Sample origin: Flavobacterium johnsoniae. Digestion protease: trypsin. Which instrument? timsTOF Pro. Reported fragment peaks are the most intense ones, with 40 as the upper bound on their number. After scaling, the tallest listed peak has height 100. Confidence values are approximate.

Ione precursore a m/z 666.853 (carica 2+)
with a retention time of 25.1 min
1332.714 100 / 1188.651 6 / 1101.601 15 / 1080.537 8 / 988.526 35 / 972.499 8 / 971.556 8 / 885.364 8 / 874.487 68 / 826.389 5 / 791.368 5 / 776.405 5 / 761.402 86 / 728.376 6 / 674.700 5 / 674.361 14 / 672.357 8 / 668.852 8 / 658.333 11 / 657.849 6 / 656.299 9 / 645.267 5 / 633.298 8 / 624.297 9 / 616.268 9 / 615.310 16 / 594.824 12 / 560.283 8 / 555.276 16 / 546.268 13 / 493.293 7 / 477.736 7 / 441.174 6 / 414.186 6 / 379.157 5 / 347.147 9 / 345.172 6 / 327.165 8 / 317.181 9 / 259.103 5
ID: SGSLNISYHNLK [0.99]
Backbone bonds with an ion: 6 of 11 | From protein: Iron complex outermembrane recepter protein (SAMN05444388_103414, A0A1M5LCE9) | Protein positions: 198-209 | Precursor neutral mass: 1331.691 Da | Residues the ladder does not order: S1-G2, Y8-K12
Annotation:
1332.714 100 none / 1188.651 6 y10 / 1101.601 15 y9 / 1080.537 8 none / 988.526 35 y8 / 972.499 8 none / 971.556 8 none / 885.364 8 none / 874.487 68 y7 / 826.389 5 none / 791.368 5 none / 776.405 5 none / 761.402 86 y6 / 728.376 6 none / 674.700 5 none / 674.361 14 y5 / 672.357 8 none / 668.852 8 none / 658.333 11 p-NH3(2+) / 657.849 6 p-H2O(2+) / 656.299 9 none / 645.267 5 none / 633.298 8 none / 624.297 9 none / 616.268 9 none / 615.310 16 none / 594.824 12 y10(2+) / 560.283 8 none / 555.276 16 b6-NH3 / 546.268 13 none / 493.293 7 y4-H2O / 477.736 7 none / 441.174 6 none / 414.186 6 none / 379.157 5 none / 347.147 9 none / 345.172 6 b4 / 327.165 8 b4-H2O / 317.181 9 a4 / 259.103 5 none